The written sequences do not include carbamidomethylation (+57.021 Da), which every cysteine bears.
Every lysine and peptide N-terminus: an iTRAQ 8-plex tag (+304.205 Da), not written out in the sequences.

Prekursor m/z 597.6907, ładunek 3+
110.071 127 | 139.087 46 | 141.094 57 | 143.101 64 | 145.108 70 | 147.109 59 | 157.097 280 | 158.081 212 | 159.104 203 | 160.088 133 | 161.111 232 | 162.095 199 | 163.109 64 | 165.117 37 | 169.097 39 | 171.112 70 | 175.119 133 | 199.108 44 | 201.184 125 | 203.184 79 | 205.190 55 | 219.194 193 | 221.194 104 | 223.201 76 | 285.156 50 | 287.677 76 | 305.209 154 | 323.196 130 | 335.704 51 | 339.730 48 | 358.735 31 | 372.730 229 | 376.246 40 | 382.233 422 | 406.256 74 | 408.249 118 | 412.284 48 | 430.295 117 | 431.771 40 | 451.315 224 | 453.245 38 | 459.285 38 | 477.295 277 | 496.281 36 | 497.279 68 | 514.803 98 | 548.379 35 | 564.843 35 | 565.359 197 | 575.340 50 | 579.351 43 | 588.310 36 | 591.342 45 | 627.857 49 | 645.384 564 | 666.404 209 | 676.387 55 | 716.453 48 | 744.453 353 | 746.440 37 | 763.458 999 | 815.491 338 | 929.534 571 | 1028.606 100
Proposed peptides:
1. TAPAVANVPTNK: 0.99
PTMs: only the fixed ones
Chemical formula: C65[13C]14H135N21[15N]2O23
Monoisotopic mass: 1790.0512 Da
Intensity explained: 55%
Cleavages seen: 10 of 11
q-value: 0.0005
Protein match: Myosin 29 (C6JVY2)
Protein positions: 1402-1413
Species: Phaeodactylum tricornutum
Order taken from the database: P3-A4
Labelled peaks:
* 169.10 = internal AP
* 171.11 = internal AV
* 199.11 = internal PT
* 285.16 = internal VAN
* 305.21 = whole tag
* 382.23 = y4(2+)
* 406.26 = b1
* 431.77 = y5(2+)
* 451.32 = y1
* 453.25 = internal PAVAN
* 459.29 = b2-18
* 477.30 = b2
* 565.36 = y2
* 645.38 = b4
* 666.40 = y3
* 716.45 = a5
* 744.45 = b5
* 746.44 = y4-17
* 763.46 = y4
* 815.49 = b6
* 929.53 = b7
* 1028.61 = b8

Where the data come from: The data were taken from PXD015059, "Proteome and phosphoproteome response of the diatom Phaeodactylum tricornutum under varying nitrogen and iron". organism=Phaeodactylum tricornutum. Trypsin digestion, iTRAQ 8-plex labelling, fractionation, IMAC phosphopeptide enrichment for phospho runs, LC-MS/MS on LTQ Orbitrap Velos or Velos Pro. Sample conditions: material: cells. Cleaved with trypsin. The measurements were made on LTQ Orbitrap Velos.